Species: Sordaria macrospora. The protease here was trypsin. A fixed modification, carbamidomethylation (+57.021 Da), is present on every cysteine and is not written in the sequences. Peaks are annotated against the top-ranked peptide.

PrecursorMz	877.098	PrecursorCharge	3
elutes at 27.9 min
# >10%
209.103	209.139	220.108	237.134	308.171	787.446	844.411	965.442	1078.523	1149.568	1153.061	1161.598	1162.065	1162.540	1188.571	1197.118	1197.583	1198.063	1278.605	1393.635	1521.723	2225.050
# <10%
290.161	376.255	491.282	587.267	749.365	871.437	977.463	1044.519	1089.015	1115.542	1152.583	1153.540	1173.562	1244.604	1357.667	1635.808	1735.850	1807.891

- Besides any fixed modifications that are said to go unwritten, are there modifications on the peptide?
  No modifications to list.

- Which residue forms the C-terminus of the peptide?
  K (lysine).

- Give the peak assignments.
  376.255 y3, 491.282 y4, 749.365 y6, 965.442 y8, 1078.523 y9, 1149.568 y10, 1278.605 y11, 1393.635 y12, 1521.723 y13, 1735.850 y15, 2225.050 y20, 237.134 b2, 308.171 b3, 1188.571 y22-NH3++, 290.161 b3-H2O, 977.463 b10-H2O, 209.139 a2, 209.103 int(HA), 587.267 int(PSTTEA)

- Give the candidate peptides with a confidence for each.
  VHAPSTTEATLKDEALSEEEDKTK
P(correct): 0.99
Runners-up: none

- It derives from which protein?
  AMP-activated protein kinase glycogen-binding domain-containing protein (SMACR_07073, A0A8S8ZLW7), residues 218 to 241.